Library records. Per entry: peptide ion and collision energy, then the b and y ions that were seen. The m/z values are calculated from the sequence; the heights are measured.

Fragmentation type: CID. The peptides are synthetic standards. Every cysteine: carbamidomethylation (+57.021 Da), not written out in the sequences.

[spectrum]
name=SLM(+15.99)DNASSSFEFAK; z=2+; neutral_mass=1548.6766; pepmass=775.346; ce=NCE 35
ProductMz | abundance | label
:--- | :--- | :---
218.150 | 9 | y2
348.159 | 29 | b3
365.218 | 168 | y3
408.200 | 1 | y7²⁺
463.186 | 55 | b4
487.235 | 3 | y9²⁺
494.261 | 163 | y4
544.256 | 8 | y10²⁺
577.229 | 87 | b5
641.329 | 142 | y5
648.266 | 272 | b6
675.288 | 956 | y12²⁺
728.361 | 237 | y6
731.830 | 29 | y13²⁺
735.298 | 96 | b7
815.393 | 417 | y7
822.330 | 30 | b8
902.425 | 1000 | y8
909.362 | 23 | b9
973.463 | 360 | y9
1056.430 | 36 | b10
1087.505 | 162 | y10
1185.473 | 118 | b11
1202.532 | 254 | y11
1332.541 | 83 | b12
1349.568 | 63 | y12
1403.578 | 70 | b13
1462.652 | 1 | y13

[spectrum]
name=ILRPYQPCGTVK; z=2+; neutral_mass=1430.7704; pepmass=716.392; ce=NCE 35
ProductMz | abundance | label
:--- | :--- | :---
227.175 | 17 | b2
246.181 | 60 | y2
347.229 | 40 | y3
383.277 | 355 | b3
386.229 | 65 | b6²⁺
395.200 | 4 | y7²⁺
404.250 | 65 | y4
434.756 | 9 | b7²⁺
480.329 | 7 | b4
514.771 | 116 | b8²⁺
525.258 | 48 | y9²⁺
543.282 | 34 | b9²⁺
564.281 | 26 | y5
593.805 | 177 | b10²⁺
603.308 | 66 | y10²⁺
643.340 | 282 | b11²⁺
643.393 | 282 | b5
661.334 | 614 | y6
771.451 | 1000 | b6
868.504 | 40 | b7
952.456 | 18 | y8
1028.535 | 113 | b8
1049.508 | 520 | y9
1085.556 | 76 | b9
1186.604 | 227 | b10
1205.609 | 27 | y10
1285.672 | 352 | b11

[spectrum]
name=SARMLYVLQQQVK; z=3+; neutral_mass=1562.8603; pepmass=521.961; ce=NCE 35
ProductMz | abundance | label
:--- | :--- | :---
147.113 | 4 | y1
223.613 | 1 | b4²⁺
246.181 | 57 | y2
251.653 | 11 | y4²⁺
280.155 | 13 | b5²⁺
315.682 | 45 | y5²⁺
361.686 | 48 | b6²⁺
372.224 | 302 | y6²⁺
374.240 | 73 | y3
411.221 | 300 | b7²⁺
421.758 | 119 | y7²⁺
446.218 | 38 | b4
467.763 | 412 | b8²⁺
502.298 | 281 | y4
503.290 | 134 | y8²⁺
531.792 | 55 | b9²⁺
559.302 | 46 | b5
595.821 | 122 | b10²⁺
625.352 | 3 | y10²⁺
630.357 | 565 | y5
659.850 | 223 | b11²⁺
703.403 | 11 | y11²⁺
709.385 | 1000 | b12²⁺
722.365 | 150 | b6
743.441 | 263 | y6
821.434 | 300 | b7
842.509 | 31 | y7
934.518 | 39 | b8
1005.573 | 2 | y8
1062.576 | 8 | b9